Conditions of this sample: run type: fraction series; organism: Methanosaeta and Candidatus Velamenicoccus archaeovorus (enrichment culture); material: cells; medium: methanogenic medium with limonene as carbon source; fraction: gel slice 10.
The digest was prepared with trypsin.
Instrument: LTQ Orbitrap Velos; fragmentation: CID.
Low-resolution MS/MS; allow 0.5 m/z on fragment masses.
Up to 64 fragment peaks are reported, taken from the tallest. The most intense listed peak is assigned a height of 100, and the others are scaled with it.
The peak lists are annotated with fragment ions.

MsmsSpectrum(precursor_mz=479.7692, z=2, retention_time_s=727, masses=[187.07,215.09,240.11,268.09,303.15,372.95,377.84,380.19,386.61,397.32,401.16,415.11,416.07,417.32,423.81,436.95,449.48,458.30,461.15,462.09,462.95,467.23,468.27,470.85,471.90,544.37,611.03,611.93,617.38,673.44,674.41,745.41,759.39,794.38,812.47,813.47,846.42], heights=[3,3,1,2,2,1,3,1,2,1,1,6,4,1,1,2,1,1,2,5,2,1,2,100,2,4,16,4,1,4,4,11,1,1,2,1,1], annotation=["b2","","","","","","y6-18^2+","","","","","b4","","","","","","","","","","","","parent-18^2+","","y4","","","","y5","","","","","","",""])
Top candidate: EGVEQIRK (very high, 99%)
Modifications: none
Formula: C40H71N13O14
Mass error: -0.5 ppm
Intensity explained: 59%
Cleavages seen: 3 of 7
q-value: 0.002
Observed mass: 957.524 Da
Residues whose order the peaks leave open: E1-G2, Q5-K8